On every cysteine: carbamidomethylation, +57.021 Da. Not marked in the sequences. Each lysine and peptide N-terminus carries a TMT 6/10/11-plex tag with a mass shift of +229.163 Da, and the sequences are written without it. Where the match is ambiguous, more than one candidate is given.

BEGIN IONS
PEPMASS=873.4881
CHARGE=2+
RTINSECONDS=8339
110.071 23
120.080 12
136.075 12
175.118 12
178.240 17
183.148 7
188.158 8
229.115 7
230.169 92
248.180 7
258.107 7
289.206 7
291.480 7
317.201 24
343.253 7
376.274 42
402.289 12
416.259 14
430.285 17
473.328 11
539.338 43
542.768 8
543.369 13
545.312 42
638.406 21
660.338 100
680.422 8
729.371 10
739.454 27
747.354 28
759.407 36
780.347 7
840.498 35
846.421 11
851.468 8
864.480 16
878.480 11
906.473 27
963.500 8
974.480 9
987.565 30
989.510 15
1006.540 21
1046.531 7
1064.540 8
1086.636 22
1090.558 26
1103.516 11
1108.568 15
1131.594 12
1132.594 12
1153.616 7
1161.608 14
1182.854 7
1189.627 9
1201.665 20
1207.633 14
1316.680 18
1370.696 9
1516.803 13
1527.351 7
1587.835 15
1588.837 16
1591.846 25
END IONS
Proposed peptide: SLDDVFTTVYK (prob. 0.99)
Modifications: only the fixed ones | Calculated mass: 1744.9653 Da | Precursor error: -2.1 ppm | Matched intensity: 65% | Backbone bonds with an ion: 10 of 10 | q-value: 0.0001 | Protein match: Cytochrome b5 heme-binding domain-containing protein (NENF, A0ABI7W6Z4) | Protein's organism: Felis catus | Measured neutral mass: 1744.962 Da
Matched peaks: 660.338 is b4 | 230.169 is whole tag | 539.338 is y2 | 545.312 is b3 | 376.274 is y1 | 759.407 is b5 | 840.498 is y5 | 987.565 is y6 | 906.473 is b6 | 739.454 is y4 | 1090.558 is b8-H2O | 317.201 is b1 | 1086.636 is y7 | 638.406 is y3 | 1201.665 is y8 | 1316.680 is y9 | 430.285 is b2 | 864.480 is prec-H2O 2+ | 1108.568 is b8 | 989.510 is b7-H2O | 1207.633 is b9 | 402.289 is a2 | 136.075 is imm. Y | 120.080 is imm. F | 878.480 is a6 | 1370.696 is b10 | 1189.627 is b9-H2O | 229.115 is int(LD) | 289.206 is a1
Likely interfering peptide: LCDEVQEVVYFPAAVHENLR (3+), giving 175.118 is y1 | 747.354 is b4 | 846.421 is b5 | 974.480 is b6 | 1006.540 is y9 | 1103.516 is b7

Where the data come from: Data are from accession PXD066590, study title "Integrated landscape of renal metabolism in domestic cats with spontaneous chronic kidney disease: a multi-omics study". The specimen is from Felis catus. The sample: material: kidney cortex. Proteins were subjected to digestion with trypsin. Measurements were performed with Orbitrap Fusion Lumos as the instrument.